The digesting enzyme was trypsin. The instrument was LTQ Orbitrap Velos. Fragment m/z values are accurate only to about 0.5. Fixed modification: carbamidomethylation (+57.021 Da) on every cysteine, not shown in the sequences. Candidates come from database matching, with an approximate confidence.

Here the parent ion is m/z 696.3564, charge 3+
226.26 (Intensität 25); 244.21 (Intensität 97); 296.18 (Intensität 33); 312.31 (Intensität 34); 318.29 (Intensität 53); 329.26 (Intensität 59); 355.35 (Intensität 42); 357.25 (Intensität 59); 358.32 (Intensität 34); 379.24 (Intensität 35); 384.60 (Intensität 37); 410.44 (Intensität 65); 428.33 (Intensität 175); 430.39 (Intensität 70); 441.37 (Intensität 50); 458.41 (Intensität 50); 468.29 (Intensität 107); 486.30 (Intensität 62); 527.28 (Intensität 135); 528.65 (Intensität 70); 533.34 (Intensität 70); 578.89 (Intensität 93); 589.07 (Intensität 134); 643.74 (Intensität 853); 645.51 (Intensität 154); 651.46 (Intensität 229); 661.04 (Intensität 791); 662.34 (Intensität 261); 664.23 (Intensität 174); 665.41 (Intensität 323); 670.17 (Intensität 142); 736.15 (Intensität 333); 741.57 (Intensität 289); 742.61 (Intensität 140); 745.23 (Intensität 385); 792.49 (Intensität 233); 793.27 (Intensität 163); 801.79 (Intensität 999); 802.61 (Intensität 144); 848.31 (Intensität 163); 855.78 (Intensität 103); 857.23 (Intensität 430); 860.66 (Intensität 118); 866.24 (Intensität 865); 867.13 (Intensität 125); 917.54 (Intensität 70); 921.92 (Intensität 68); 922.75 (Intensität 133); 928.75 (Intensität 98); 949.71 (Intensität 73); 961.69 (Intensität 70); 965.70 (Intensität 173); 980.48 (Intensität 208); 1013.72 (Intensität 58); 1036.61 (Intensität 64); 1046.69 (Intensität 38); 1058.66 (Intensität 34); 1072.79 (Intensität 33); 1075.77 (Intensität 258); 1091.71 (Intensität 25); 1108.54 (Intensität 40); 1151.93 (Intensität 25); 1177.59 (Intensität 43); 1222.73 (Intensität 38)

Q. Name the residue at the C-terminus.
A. R (arginine).

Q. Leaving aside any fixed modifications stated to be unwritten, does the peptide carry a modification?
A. No modifications to list.

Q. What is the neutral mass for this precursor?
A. Multiplying (m/z − 1.00728) by 3 gives a neutral mass of 2086.047 Da.

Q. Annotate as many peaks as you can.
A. 801.79 = y15++; 866.24 = y16++; 857.23 = y16-H2O++; 745.23 = y14++; 736.15 = y14-H2O++; 741.57 = y7; 792.49 = y15-H2O++; 980.48 = y18++; 742.61 = y7 13C; 922.75 = y17++; 468.29 = b5-H2O; 244.21 = b3; 430.39 = y4; 961.69 = y9-H2O; 1036.61 = y10; 486.30 = b5; 357.25 = b4; 1108.54 = b11

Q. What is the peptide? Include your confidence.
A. GADLEIEDAHGHTPLTLAAR (0.99)